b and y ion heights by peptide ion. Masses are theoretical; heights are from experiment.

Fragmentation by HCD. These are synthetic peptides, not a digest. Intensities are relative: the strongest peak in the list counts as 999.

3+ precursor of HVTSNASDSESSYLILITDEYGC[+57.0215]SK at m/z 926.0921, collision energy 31
147.1128	120	y1
234.1448	140	y2
237.1346	170	b2
305.6508	50	b6 2+
394.1755	260	y3
450.1963	60	b9 2+
451.1969	500	y4
514.7176	240	b10 2+
539.2573	80	b5
558.2336	140	b11 2+
610.2944	200	b6
614.2603	310	y5
683.2813	90	b13 2+
697.3264	100	b7
739.8234	210	b14 2+
743.3029	250	y6
796.3654	70	b15 2+
812.3533	260	b8
858.3298	430	y7
899.3854	180	b9
959.3775	999	y8
1028.4280	220	b10
1072.4615	839	y9
1115.4600	110	b11
1185.5457	799	y10
1202.4919	290	b12
1298.6296	210	y11
1365.5553	330	b13
1411.7137	90	y12
1478.6394	330	b14
1574.7771	50	y13
1591.7235	130	b15

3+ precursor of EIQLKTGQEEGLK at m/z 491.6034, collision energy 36
147.1128	440	y1
243.1339	50	b2
260.1969	50	y2
317.2183	380	y3
446.2609	250	y4
495.2667	280	y9 2+
551.8088	100	y10 2+
575.3035	270	y5
615.8381	30	y11 2+
703.3621	40	y6
760.3835	509	y7
861.4312	999	y8
989.5262	320	y9

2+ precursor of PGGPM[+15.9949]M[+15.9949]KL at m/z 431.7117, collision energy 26
132.1019	100	y1
155.0815	320	b2
212.1030	180	b3
260.1969	120	y2
309.1557	20	b4
326.1638	40	y5 2+
354.6746	90	y6 2+
366.1644	250	b7 2+
383.1853	80	y7 2+
407.2323	110	y3
456.1911	270	b5
554.2676	50	y4
603.2265	220	b6
651.3204	160	y5
708.3419	350	y6
731.3215	130	b7
765.3633	999	y7